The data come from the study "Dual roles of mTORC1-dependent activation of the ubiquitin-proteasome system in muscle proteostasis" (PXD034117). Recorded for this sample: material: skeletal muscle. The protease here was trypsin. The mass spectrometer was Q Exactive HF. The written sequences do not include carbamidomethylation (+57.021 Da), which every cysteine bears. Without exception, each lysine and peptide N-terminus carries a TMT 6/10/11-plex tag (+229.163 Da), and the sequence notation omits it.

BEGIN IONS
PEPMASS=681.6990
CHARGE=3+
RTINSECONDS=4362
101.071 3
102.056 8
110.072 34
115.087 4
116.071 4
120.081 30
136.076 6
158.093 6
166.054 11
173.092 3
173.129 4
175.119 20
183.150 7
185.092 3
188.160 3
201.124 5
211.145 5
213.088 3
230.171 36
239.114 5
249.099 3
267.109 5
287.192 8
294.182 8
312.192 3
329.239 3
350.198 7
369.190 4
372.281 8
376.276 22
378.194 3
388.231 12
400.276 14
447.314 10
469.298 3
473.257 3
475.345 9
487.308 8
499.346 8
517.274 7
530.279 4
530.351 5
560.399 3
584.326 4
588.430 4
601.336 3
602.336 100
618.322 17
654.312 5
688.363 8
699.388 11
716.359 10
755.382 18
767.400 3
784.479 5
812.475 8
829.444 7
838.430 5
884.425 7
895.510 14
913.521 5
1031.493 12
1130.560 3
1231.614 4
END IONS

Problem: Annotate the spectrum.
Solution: y_1 = 175.119; y_4 = 388.231; y_5 = 517.274; y_6 = 618.322; y_7 = 755.382; y_7++ = 378.194; y_8 = 884.425; y_9 = 1031.493; y_10 = 1130.560; y_11 = 1231.614; b_1 = 287.192; b_2 = 400.276; b_3 = 487.308; b_4 = 602.336; b_5 = 699.388; b_6 = 812.475; b_7 = 913.521; y_1-NH3 = 158.093; y_7-H2O++ = 369.190; b_3-H2O = 469.298; b_4-H2O = 584.326; b_7-H2O = 895.510; a_2 = 372.281; a_6 = 784.479; int(IS-CO) = 173.129; int(PL-CO) = 183.150; int(DP-CO) = 185.092; int(IS) = 201.124; int(PL) = 211.145; int(DP) = 213.088; int(HT) = 239.114; int(EH-H2O) = 249.099; int(EH) = 267.109; int(PLT-H2O) = 294.182; int(PLT) = 312.192; immonium E = 102.056; immonium H = 110.072; immonium F = 120.081; tag ion = 230.171

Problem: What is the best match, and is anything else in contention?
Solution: GISDPLTVFEHTEAAAR
Estimated confidence: secure, 99%

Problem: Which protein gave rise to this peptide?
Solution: Alkyldihydroxyacetonephosphate synthase, peroxisomal (Agps, Q8C0I1), residues 574 to 590.

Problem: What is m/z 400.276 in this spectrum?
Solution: That peak, m/z 400.276, is b_2: the first 2 residues (GI), charge 1+.